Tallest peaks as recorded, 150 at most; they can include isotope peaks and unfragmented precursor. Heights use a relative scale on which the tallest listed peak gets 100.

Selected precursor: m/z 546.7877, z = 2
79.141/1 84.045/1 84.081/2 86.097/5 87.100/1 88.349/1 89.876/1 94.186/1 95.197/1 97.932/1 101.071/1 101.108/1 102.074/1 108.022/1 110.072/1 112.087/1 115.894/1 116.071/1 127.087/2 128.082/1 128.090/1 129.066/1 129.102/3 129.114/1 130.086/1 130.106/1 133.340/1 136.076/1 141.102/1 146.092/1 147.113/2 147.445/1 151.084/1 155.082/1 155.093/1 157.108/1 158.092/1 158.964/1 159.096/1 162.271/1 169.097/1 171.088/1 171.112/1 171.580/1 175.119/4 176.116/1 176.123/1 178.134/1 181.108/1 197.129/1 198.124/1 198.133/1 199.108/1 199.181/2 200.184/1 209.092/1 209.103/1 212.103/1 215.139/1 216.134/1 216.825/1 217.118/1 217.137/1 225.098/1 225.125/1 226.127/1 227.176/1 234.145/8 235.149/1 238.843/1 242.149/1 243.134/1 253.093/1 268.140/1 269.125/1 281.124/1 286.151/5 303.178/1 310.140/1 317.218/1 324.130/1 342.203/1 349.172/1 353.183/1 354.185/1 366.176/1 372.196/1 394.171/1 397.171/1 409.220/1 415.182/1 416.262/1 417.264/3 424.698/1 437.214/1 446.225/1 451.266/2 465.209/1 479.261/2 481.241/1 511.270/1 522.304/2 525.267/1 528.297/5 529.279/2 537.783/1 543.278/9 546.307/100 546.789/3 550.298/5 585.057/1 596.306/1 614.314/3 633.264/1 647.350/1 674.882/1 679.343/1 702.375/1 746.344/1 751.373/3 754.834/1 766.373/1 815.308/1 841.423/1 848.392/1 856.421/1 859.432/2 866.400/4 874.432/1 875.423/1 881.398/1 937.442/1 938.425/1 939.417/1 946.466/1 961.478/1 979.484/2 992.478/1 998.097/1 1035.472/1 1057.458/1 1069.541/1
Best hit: ILDHAPPDSK
Confidence in the match: 0.99
Other candidates: none
Molecular formula: C48H77N13O16
Calculated monoisotopic mass: 1091.5611 Da
Mass error: -0.3 ppm
Share of listed intensity explained: 36%
Bond coverage: 9 of 9
Protein match: Putative heme-copper oxidase subunit II (coxB, A0A060HPG5)
Neutral mass: 1091.561 Da
Assigned peaks: imm. K-NH3 84.081, imm. L/I 86.097, imm. L/I iso1 87.100, imm. K 101.108, imm. H 110.072, y1-H2O 129.102, y1-NH3 130.086, y1-H2O iso1 130.106, internal AP-CO 141.102, y1 147.113, internal AP 169.097, internal HA-CO 181.108, a2 199.181, a2 iso1 200.184, internal HA 209.103, y2-H2O 216.134, y2-NH3 217.118, y2-H2O iso1 217.137, internal DH-CO 225.098, b2 227.176, y2 234.145, y2 iso1 235.149, internal DH 253.093, internal PPD 310.140, internal DHA 324.130, b3 342.203, y3 349.172, internal LDH 366.176, internal PPDS 397.171, y8-H2O++ 424.698, internal LDHA 437.214, y4 446.225, a4 451.266, b4 479.261, y9-H2O++ 481.241, a5 522.304, y5-H2O 525.267, parent-H2O++ 537.783, y5 543.278, parent++ 546.789, b5 550.298, y6-H2O 596.306, y6 614.314, b6 647.350, y7 751.373, b8-H2O 841.423, y8-H2O 848.392, b8 859.432, y8 866.400, b9 946.466, y9-H2O 961.478, y9 979.484

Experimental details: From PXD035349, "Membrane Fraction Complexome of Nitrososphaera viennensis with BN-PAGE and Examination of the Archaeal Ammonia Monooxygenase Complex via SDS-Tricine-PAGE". The sample was obtained from Nitrososphaera viennensis EN76. The study characterises the membrane protein complexes of the ammonia-oxidizing archaeon Nitrososphaera viennensis to determine the subunit composition of the ammonia monooxygenase (AMO) complex. Membrane proteins from bioreactor-grown cells were separated by blue native PAGE, and gel bands were analysed by proteomics. The main AMO band was further resolved by SDS-Tricine-PAGE, and an AmoC band was digested with trypsin, chymotrypsin or GluC to distinguish AmoC homologs. Conditions of this sample: strain: EN76; material: membrane fraction; medium: freshwater medium with ammonium chloride and pyruvate; setting: continuous bioreactor culture; extract: n-dodecyl-beta-D-maltoside solubilised membrane proteins, gel bands. The digestion used trypsin. Acquisition was done on Q Exactive HF. Fragment m/z values are singly charged equivalents where a charge could be assigned, and as recorded otherwise.